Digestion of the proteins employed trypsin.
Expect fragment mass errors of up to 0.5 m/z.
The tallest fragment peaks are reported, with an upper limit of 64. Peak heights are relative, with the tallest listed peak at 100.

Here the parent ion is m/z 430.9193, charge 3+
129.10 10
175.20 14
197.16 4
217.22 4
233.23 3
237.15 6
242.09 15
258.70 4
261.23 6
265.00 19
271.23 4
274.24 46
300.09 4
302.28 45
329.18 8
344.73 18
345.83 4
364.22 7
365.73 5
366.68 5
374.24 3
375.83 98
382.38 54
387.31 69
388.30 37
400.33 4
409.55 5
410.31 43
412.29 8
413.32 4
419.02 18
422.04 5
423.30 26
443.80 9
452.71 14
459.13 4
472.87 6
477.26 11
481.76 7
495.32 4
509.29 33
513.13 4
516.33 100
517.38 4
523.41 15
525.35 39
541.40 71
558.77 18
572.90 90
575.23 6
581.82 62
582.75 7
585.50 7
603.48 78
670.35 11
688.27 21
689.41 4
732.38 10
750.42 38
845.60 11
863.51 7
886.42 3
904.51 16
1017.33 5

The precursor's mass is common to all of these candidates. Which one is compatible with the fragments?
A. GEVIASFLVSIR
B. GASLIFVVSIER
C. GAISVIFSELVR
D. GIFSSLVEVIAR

Candidate C: GAISVIFSELVR.

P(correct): 0.99
Annotation: 129.10 [b2]; 175.20 [y1]; 242.09 [b3]; 258.70 [y4(2+)]; 271.23 [b6(2+)]; 274.24 [y2]; 302.28 [y5(2+)]; 329.18 [b4]; 344.73 [b7(2+)]; 375.83 [y6(2+)]; 387.31 [y3]; 400.33 [a5]; 410.31 [b5-18]; 423.30 [y7-18(2+)]; 443.80 [b9-18(2+)]; 452.71 [b9(2+)]; 472.87 [y8-18(2+)]; 481.76 [y8(2+)]; 509.29 [b10(2+)]; 516.33 [y4]; 517.38 [y4 M+1]; 523.41 [b6-18]; 525.35 [y9(2+)]; 541.40 [b6]; 558.77 [b11(2+)]; 581.82 [y10(2+)]; 603.48 [y5]; 670.35 [b7-18]; 750.42 [y6]; 863.51 [y7]; 904.51 [b9]